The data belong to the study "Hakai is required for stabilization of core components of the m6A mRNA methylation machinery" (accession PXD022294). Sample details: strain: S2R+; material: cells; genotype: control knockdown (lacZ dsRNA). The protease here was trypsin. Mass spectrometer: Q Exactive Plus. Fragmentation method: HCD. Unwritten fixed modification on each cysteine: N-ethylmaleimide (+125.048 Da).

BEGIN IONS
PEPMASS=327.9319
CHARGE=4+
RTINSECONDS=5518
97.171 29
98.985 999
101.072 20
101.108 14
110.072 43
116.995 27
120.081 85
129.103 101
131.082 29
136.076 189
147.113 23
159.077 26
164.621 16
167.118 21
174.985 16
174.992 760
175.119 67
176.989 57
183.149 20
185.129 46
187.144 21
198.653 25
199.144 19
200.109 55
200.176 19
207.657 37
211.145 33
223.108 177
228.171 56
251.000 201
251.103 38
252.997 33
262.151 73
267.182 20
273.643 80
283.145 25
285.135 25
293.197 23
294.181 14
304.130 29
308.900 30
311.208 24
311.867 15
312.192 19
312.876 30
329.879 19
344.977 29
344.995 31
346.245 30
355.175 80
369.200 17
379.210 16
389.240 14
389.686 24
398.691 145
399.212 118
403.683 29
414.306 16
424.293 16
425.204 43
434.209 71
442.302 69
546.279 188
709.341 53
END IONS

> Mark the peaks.
175.119  y1 +R
262.151  y2 +S
399.212  y3 +H
200.109  y3++
546.279  y4 +F
273.643  y4++
709.341  y5 +Y
355.175  y5++
398.691  y6++ +S
434.209  y7++ +A
228.171  b2 +KV
442.302  b4 +TI
389.686  y6-H2O++
425.204  y7-H2O++
211.145  b2-NH3
311.208  b3-H2O
312.192  b3-NH3
424.293  b4-H2O
101.108  a1
200.176  a2
414.306  a4
110.072  immonium H
120.081  immonium F
136.076  immonium Y

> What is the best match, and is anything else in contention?
KVTIASYFHSR, 99%

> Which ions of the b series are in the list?
b2 and b4.

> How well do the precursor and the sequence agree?
Theoretical m/z 327.9319; mass error -0.1 ppm.

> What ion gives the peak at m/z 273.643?
The peak at m/z 273.643 is the ion y4++, which here means the last 4 residues (FHSR), charge 2+.